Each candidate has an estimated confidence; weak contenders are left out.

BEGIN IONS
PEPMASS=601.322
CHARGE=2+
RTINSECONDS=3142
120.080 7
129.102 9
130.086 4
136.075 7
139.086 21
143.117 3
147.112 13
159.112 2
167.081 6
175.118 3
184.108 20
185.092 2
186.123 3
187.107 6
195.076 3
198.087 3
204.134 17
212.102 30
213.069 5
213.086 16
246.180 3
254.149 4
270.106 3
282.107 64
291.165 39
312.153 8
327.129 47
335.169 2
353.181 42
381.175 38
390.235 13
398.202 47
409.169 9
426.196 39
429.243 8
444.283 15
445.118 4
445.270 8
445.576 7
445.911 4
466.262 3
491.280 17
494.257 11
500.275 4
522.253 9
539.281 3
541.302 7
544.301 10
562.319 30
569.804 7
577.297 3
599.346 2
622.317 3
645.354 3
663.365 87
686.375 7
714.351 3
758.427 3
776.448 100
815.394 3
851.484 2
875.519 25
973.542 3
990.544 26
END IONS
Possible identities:
  (+57.02)-GPDVLTATVSGK (more likely than not, 70%)
Observed mass: 1200.629 Da
Marked peaks: 129.102 [y1-H2O], 130.086 [y1-NH3], 147.112 [y1], 184.108 [a2], 185.092 [PD-CO internal], 186.123 [y2-H2O], 187.107 [y2-NH3], 204.134 [y2], 212.102 [b2], 213.086 [PD internal], 291.165 [y3], 312.153 [PDV internal], 327.129 [b3], 390.235 [y4], 398.202 [a4], 426.196 [b4], 491.280 [y5], 539.281 [b5], 544.301 [y11^2+], 562.319 [y6], 622.317 [b6-H2O], 645.354 [y7-H2O], 663.365 [y7], 776.448 [y8], 875.519 [y9], 990.544 [y10]

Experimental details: Sample origin: Homo sapiens. The sample: material: blood plasma; clinical group: intubated premature infant with lung injury. Protein digestion was performed with trypsin. MS/MS on Q Exactive, fragmentation by HCD.